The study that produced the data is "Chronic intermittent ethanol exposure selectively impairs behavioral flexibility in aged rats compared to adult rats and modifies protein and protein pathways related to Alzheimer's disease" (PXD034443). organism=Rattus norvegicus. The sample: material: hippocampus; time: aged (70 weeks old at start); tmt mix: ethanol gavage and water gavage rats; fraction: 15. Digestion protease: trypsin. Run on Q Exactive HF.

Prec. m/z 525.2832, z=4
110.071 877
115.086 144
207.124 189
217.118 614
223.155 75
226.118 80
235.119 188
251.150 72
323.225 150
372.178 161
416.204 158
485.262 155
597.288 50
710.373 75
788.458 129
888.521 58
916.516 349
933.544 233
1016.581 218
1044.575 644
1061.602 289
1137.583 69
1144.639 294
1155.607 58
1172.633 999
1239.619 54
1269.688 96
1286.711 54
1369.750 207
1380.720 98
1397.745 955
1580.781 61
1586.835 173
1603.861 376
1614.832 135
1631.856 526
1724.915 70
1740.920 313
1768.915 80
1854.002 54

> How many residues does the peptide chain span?
15 residues.

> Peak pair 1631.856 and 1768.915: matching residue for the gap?
The peaks are 137.059 apart, matching histidine (H) with residue mass 137.059.

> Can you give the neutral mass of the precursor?
Using (m/z − 1.00728) × 4, the mass is 2097.104 Da.

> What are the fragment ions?
217.118 = y2, 788.458 = b4, 916.516 = b5, 1044.575 = b6, 1172.633 = b7, 1269.688 = b8, 1397.745 = b9, 1631.856 = b11, 1768.915 = b12, 1155.607 = b7-NH3, 1380.720 = b9-NH3, 1614.832 = b11-NH3, 888.521 = a5, 1016.581 = a6, 1144.639 = a7, 1369.750 = a9, 1603.861 = a11, 1740.920 = a12, 207.124 = int PH-CO, 223.155 = int HI-CO, 226.118 = int QP, 235.119 = int PH, 251.150 = int HI, 372.178 = int PHH, 485.262 = int PHHI, 597.288 = int PQPHH, 710.373 = int PQPHHI, 110.071 = immonium H

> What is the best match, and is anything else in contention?
[TMTpro]-RPTEQQQPQPHHIPT (confidence 99%)

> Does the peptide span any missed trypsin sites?
No.

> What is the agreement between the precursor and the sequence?
From the calculated m/z, 525.2833, an error of -0.2 ppm follows.

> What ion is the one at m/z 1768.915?
It is b12 at m/z 1768.915: the first 12 residues (RPTEQQQPQPHH), charge 1+.

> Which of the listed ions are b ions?
b4, b5, b6, b7, b8, b9, b11 and b12.